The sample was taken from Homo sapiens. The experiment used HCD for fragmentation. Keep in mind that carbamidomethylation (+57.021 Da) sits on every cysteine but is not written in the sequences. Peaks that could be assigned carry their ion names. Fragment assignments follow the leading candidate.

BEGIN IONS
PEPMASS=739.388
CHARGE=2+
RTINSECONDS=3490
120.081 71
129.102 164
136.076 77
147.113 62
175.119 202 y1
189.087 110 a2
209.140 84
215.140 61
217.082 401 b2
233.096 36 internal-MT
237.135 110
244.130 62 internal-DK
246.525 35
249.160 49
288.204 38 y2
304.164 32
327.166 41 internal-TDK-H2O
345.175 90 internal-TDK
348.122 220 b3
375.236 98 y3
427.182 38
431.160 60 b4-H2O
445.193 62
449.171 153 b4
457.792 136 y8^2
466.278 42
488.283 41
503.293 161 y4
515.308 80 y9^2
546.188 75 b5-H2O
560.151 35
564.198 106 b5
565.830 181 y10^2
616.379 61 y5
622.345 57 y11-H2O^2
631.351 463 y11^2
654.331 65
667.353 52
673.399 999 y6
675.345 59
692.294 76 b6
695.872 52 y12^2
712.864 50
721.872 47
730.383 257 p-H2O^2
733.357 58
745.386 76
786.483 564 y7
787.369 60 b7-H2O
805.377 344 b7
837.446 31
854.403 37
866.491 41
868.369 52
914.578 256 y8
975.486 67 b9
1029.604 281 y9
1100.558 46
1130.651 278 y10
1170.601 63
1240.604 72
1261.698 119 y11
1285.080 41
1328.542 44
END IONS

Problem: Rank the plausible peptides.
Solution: SEMTDKLGLQSLR - secure

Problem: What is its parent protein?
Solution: ADP-ribosylation factor 4 (ARF4, P18085), residues 137 to 149.

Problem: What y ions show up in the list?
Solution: y1, y2, y3, y4, y5, y6, y7, y8, y9, y10, y11 and y12.

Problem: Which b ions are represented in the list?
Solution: b2, b3, b4, b5, b6, b7 and b9.